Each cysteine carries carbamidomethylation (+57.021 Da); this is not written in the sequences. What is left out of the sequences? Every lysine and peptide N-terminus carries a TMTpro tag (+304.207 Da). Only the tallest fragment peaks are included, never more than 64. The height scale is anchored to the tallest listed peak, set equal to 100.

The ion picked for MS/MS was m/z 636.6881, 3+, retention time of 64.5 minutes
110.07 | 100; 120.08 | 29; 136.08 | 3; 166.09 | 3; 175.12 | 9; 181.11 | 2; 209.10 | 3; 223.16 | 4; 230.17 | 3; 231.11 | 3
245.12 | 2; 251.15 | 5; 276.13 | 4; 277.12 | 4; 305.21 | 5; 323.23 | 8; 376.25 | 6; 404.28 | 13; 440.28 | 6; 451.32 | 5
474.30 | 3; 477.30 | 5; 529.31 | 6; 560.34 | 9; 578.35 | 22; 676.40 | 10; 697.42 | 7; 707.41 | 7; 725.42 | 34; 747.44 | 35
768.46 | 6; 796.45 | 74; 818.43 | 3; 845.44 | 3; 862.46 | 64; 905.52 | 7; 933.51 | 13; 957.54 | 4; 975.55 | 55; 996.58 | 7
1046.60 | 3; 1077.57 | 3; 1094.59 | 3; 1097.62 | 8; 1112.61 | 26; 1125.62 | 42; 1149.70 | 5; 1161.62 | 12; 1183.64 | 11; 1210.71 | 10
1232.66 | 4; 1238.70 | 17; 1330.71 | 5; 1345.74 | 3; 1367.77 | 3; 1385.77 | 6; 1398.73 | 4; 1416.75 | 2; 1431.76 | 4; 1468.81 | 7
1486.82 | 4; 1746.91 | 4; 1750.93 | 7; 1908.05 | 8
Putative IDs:
- ATTFAHLDATTVLSR: 99%
Formula: C78[13C]7H139N21[15N]2O26
Calculated monoisotopic mass: 1907.0437 Da
Cleavages seen: 11 of 14
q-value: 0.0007
Stretches of unproven order: V12-S14
Peak identities: imm. H 110.07, imm. F 120.08, y1 175.12, internal AH-CO 181.11, internal AH 209.10, internal HL-CO 223.16, y2-NH3 245.12, internal HL 251.15, whole tag 305.21, b1 376.25, y4 474.30, b2 477.30, b3-H2O 560.34, b3 578.35, y6 676.40, a4 697.42, b4-H2O 707.41, b4 725.42, y7 747.44, a5 768.46, b5 796.45, y8-NH3 845.44, y8 862.46, a6 905.52, b6 933.51, y9-H2O 957.54, y9 975.55, b7 1046.60, y10-H2O 1094.59, y10 1112.61, b8 1161.62, y11 1183.64, b9 1232.66, y12 1330.71, b11-H2O 1416.75, y13 1431.76, precursor 1908.05

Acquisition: The sample was sourced from Rattus norvegicus. Sample details: material: hippocampus; time: aged (70 weeks old at start); tmt mix: ethanol gavage and water gavage rats; fraction: 8. Enzymatic digestion was performed using trypsin. Run on Q Exactive HF.